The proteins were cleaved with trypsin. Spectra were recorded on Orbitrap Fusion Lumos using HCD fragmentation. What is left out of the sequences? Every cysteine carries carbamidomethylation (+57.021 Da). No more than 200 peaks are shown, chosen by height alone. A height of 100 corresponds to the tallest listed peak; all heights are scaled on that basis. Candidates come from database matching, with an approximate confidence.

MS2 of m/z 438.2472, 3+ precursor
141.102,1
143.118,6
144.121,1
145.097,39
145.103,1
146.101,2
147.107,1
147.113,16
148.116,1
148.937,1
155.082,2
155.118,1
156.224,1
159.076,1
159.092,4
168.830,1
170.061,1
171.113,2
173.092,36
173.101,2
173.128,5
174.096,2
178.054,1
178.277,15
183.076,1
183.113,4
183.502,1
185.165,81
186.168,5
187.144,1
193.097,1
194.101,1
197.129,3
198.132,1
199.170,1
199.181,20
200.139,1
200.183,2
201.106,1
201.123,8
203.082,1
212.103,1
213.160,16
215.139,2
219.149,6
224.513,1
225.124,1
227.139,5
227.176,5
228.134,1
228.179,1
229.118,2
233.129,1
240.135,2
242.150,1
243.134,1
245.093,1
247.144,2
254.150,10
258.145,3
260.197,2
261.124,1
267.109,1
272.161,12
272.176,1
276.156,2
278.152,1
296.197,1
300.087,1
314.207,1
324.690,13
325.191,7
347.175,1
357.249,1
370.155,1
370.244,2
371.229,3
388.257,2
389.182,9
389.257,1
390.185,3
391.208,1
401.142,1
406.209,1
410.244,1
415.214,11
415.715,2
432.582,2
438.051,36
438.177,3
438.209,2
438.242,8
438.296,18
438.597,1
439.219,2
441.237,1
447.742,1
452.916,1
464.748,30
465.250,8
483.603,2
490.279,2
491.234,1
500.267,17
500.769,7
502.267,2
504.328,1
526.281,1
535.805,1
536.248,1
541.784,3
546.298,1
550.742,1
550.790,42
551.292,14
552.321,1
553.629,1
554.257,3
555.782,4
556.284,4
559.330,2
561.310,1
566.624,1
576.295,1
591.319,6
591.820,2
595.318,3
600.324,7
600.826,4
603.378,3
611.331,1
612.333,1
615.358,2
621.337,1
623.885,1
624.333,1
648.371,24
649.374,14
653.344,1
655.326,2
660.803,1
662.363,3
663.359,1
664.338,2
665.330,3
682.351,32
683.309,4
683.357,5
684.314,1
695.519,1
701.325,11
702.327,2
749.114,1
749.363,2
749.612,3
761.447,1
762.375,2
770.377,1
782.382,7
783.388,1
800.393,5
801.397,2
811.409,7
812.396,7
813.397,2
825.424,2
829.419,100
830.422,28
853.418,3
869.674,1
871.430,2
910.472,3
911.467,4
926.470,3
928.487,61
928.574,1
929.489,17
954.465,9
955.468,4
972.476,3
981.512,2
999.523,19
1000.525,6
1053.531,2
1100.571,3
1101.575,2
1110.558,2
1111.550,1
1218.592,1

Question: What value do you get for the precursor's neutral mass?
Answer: Neutral mass = 3 × (m/z − 1.00728) = 1311.720 Da.

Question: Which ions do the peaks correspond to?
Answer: 147.113: y(1) +K, 276.156: y(2) +E, 595.318: y(4) +RY, 682.351: y(5) +S, 829.419: y(6) +F, 415.214: y(6)(2+), 928.487: y(7) +V, 464.748: y(7)(2+), 999.523: y(8) +A, 500.267: y(8)(2+), 1100.571: y(9) +T, 550.790: y(9)(2+), 600.324: y(10)(2+) +V, 213.160: b(2) +LV, 314.207: b(3) +T, 258.145: y(2)-H2O, 664.338: y(5)-H2O, 665.330: y(5)-NH3, 811.409: y(6)-H2O, 812.396: y(6)-NH3, 406.209: y(6)-H2O(2+), 910.472: y(7)-H2O, 911.467: y(7)-NH3, 981.512: y(8)-H2O, 541.784: y(9)-H2O(2+), 591.319: y(10)-H2O(2+), 296.197: b(3)-H2O, 185.165: a(2), 143.118: int AV-CO, 145.097: int TA-CO, 155.082: int TA-H2O, 171.113: int AV, 173.092: int TA, 173.128: int VT-CO, 183.113: int VT-H2O, 201.123: int VT, 219.149: int VF-CO, 247.144: int VF, 254.150: int VTA-H2O, 272.161: int VTA, 371.229: int VTAV, 391.208: int FSR, 490.279: int VFSR, 536.248: int SRYE, 144.121: int AV-CO+i, 146.101: int TA-CO+i, 148.116: y(1)+i, 174.096: int TA+i, 186.168: a(2)+i, 415.715: y(6)(2+)+i, 465.250: y(7)(2+)+i, 500.769: y(8)(2+)+i, 551.292: y(9)(2+)+i, 591.820: y(10)-H2O(2+)+i, 600.826: y(10)(2+)+i, 683.357: y(5)+i, 813.397: y(6)-NH3+i, 830.422: y(6)+i, 929.489: y(7)+i, 1000.525: y(8)+i, 1101.575: y(9)+i

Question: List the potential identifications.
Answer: LVTAVFSRYEK
Confidence: 0.99

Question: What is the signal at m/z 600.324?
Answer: The ion at m/z 600.324 is y(10)(2+), corresponding to the last 10 residues (VTAVFSRYEK), charge 2+.

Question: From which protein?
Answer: Nipped-B-like protein (NIPBL, Q6KC79, Homo sapiens), residues 1437 to 1447; number of other genes with the same peptide: 1.

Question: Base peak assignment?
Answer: You are looking at y(6) at m/z 829.419, which corresponds to the last 6 residues (FSRYEK), charge 1+.

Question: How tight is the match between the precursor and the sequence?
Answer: Calculated m/z: 438.2468; error: +0.8 ppm.